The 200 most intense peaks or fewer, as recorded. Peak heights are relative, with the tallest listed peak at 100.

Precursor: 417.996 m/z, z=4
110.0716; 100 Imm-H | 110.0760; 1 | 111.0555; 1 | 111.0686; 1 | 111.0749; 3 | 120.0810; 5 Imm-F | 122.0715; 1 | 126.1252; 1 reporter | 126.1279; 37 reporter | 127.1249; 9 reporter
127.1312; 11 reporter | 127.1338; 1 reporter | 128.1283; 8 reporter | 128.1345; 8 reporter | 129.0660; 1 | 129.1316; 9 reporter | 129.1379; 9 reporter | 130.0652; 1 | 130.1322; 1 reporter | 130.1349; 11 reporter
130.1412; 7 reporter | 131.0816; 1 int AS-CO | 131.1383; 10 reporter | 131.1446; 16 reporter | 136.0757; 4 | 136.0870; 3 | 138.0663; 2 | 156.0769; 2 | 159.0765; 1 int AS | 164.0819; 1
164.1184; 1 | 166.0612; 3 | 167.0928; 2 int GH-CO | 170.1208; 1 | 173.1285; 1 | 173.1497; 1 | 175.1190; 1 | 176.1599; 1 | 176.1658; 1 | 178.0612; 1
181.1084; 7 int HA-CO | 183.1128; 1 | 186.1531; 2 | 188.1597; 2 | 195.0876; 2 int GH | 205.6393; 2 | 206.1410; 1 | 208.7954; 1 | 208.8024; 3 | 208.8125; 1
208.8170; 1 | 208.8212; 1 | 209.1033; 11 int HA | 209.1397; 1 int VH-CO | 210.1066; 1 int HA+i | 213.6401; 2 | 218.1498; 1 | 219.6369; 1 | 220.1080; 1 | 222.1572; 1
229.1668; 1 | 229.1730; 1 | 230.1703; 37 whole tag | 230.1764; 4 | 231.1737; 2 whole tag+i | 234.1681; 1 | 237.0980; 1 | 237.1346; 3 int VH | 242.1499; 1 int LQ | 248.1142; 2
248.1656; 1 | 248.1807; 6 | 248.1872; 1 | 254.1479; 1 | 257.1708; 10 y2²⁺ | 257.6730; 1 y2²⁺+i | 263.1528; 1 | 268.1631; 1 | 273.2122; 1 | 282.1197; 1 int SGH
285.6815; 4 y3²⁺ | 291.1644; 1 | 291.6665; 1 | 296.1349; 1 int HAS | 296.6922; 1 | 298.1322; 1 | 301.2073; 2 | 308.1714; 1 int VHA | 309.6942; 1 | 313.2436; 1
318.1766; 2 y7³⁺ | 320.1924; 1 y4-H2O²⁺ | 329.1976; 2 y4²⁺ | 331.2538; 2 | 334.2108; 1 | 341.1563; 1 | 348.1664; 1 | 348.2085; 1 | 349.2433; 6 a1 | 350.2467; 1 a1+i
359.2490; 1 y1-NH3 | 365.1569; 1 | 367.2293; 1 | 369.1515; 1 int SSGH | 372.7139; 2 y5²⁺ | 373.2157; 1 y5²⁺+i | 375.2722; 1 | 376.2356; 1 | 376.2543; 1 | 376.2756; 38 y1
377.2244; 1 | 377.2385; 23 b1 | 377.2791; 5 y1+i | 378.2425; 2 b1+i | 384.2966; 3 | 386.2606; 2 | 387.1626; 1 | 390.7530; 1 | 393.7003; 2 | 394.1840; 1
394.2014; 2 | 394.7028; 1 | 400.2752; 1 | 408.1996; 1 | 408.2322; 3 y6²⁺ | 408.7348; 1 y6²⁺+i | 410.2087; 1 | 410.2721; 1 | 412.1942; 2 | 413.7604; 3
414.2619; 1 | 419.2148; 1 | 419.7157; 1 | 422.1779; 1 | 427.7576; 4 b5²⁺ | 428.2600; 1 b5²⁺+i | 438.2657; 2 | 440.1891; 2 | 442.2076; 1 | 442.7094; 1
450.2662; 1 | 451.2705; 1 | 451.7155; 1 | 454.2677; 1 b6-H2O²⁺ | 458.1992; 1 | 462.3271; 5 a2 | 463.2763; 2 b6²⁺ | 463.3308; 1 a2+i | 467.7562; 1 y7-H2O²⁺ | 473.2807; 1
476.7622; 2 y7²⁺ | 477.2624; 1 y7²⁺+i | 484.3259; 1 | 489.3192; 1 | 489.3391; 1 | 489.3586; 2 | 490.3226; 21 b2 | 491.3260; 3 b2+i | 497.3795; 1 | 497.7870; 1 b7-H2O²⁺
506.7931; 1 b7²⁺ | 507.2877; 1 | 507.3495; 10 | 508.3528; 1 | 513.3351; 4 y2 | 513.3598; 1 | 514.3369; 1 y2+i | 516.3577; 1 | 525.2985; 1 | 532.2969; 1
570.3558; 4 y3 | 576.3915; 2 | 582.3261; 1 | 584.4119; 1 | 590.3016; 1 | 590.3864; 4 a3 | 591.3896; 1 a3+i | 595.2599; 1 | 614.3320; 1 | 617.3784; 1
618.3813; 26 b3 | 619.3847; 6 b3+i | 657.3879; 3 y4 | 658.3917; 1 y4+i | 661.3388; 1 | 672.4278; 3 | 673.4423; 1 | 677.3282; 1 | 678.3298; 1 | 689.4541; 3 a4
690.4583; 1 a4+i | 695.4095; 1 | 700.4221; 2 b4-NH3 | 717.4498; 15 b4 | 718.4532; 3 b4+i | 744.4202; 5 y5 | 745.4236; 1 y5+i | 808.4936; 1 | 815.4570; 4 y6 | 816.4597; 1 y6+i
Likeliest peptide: (tmt)-FLQVHASSGHK(tmt) [0.99]
Modified residues: a TMT 6/10/11-plex tag on the N-terminus and a TMT 6/10/11-plex tag on K11 | Calculated mass: 1667.9513 Da | Share of listed intensity explained: 77% | Bonds covered: 10 of 10 | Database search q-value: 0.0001 | Source protein: Protein pelota homolog (PELO, Q9BRX2) | Position in protein: 240-250 | Organism: Homo sapiens | Observed mass: 1667.955 Da

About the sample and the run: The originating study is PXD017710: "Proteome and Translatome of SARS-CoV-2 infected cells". The sample was prepared from Homo sapiens. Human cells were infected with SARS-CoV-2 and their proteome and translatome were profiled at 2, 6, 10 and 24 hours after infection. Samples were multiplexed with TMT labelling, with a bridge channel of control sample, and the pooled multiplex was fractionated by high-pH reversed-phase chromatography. Recorded for this sample: run type: fraction series; material: cells; fraction: 8. Proteolytic enzyme: trypsin. The fragmentation method was HCD, and the measurements were made on Q Exactive HF.